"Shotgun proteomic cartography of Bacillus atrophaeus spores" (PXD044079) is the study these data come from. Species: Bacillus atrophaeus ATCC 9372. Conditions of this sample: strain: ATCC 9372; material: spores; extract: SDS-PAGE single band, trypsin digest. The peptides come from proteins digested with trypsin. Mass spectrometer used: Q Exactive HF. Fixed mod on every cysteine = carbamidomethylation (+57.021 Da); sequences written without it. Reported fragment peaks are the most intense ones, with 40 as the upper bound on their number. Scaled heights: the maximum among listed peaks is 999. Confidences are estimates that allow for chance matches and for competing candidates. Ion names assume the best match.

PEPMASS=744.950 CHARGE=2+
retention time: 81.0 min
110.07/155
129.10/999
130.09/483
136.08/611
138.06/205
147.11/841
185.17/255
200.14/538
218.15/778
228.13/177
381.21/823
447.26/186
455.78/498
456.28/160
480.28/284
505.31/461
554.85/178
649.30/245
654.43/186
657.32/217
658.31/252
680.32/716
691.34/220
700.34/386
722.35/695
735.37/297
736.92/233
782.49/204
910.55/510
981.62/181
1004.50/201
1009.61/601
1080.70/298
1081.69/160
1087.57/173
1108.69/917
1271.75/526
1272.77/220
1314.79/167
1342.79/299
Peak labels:
147.11	y1
218.15	y2
381.21	y3
480.28	y4
654.43	b6
782.49	b7
910.55	b8
455.78	b8^2
1009.61	b9
505.31	b9^2
1108.69	b10
554.85	b10^2
1271.75	b11
1342.79	b12
129.10	y1-H2O
130.09	y1-NH3
200.14	y2-H2O
1314.79	y12-H2O
447.26	b8-NH3^2
981.62	a9
228.13	int. QV
136.08	immonium Y
Sequence: RLGLTLQQVVYAK
Confidence: 99%
Mods: none; Elemental formula: C68H117N19O18; Calculated mass: 1487.8824 Da; Share of listed intensity explained: 67%; Bond coverage: 7 of 12; Organism: Bacillus atrophaeus; Residues whose order the peaks leave open: R1-L6